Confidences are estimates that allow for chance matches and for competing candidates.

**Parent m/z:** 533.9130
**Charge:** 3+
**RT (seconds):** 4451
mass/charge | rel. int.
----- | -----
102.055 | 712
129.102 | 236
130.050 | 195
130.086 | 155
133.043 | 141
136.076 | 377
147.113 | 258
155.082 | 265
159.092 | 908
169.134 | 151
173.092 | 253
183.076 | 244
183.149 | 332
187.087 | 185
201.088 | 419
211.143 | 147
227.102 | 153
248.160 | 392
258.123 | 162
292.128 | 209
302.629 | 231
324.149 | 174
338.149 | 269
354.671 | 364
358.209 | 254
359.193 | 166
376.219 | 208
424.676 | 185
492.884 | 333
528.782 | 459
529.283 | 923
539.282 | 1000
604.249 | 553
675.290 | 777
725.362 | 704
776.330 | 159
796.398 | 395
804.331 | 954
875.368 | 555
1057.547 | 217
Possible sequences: {"C(cam)SRAEAEAWYQTK": "near certain, 99%"}
Modifications: carbamidomethylation on C1
Formula: C68H102N20O23S
Calculated mass: 1598.7147 Da
Share of listed intensity explained: 75%
Cleavages seen: 8 of 12
From protein: Keratin, type II cytoskeletal 7 (KRT7, P08729)
Protein positions: 274-286
Organism: Homo sapiens
Residues the ladder does not order: C1-E5
Assignments: {"y1 +K": 147.113, "y2 +T": 248.160, "y3 +Q": 376.219, "y4 +Y": 539.282, "y5 +W": 725.362, "y6 +A": 796.398, "b5": 604.249, "b5++": 302.629, "b6 +A": 675.290, "b6++": 338.149, "b7 +E": 804.331, "b8 +A": 875.368, "y1-H2O": 129.102, "y1-NH3": 130.086, "y3-H2O": 358.209, "y3-NH3": 359.193, "y5-NH3++": 354.671, "a1": 133.043, "a7": 776.330, "int(AE-CO)": 173.092, "int(AE-H2O)": 183.076, "int(AE)": 201.088, "int(AW)": 258.123, "int(YQ)": 292.128, "imm. E": 102.055, "imm. Y": 136.076, "imm. W": 159.092}

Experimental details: The sample originates from Homo sapiens. The sample was digested using trypsin. The fragmentation method was HCD.